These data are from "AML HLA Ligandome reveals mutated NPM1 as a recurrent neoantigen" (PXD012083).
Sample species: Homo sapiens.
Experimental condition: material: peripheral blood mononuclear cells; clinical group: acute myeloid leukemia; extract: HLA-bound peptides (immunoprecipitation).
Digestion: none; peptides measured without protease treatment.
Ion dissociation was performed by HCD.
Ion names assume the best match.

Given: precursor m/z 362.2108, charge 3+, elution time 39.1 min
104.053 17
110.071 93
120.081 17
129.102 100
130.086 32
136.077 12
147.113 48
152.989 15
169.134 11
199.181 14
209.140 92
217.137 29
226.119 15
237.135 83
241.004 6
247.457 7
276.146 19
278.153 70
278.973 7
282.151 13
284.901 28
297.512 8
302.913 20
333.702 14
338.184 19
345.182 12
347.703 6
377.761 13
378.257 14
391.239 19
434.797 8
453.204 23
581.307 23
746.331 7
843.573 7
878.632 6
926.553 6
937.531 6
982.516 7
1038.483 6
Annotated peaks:
  104.053 imm(M)
  110.071 imm(H)
  129.102 y1-H2O
  130.086 y1-NH3
  147.113 y1
  209.140 a2
  237.135 b2
  278.153 y2
  282.151 b5-H2O++
  338.184 b3
  347.703 b6++
  391.239 y3
  453.204 b4
  581.307 b5
Proposed sequence: HVTDKIIMK [near certain]
Modified residues: none | Calculated mass: 1083.6111 Da | Mass error: -0.4 ppm | Share of listed intensity explained: 67% | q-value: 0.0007 | Protein match: tRNA N6-adenosine threonylcarbamoyltransferase, mitochondrial (OSGEPL1, Q9H4B0) | Position in protein: 258-266 | Neutral mass: 1083.611 Da | Order not shown by the fragments: H1-V2